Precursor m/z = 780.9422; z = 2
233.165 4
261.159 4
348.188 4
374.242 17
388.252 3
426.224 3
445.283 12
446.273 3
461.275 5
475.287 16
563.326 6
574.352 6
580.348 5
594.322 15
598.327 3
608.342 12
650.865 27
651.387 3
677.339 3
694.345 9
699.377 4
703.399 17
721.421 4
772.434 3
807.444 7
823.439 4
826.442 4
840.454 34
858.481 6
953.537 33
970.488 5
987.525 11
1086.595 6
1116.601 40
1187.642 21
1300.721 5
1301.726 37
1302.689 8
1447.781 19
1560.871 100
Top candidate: LFIAYLHEVSQIK
Estimated confidence: very strong
Elemental formula: C75H117N17O19
Share of listed intensity explained: 82%
Bonds covered: 10 of 12
From protein: Cytosolic non-specific dipeptidase (cndp1, A0A6P6R0F0)
Position in protein: 478-490
Fragment assignments: 388.25 = y3, 475.29 = y4, 574.35 = y5, 703.40 = y6, 840.45 = y7, 953.54 = y8, 1116.60 = y9, 1187.64 = y10, 594.32 = y10++, 1300.72 = y11, 650.87 = y11++, 1447.78 = y12, 261.16 = b2, 374.24 = b3, 445.28 = b4, 608.34 = b5, 721.42 = b6, 858.48 = b7, 987.53 = b8, 1086.60 = b9, 699.38 = b12-NH3++, 233.17 = a2, 580.35 = a5, 772.43 = p-NH3++, 1560.87 = p, 348.19 = internal IAY, 461.28 = internal IAYL

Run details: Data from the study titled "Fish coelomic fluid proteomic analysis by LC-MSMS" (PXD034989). The peptides result from digestion with trypsin. Acquisition instrument: timsTOF Pro.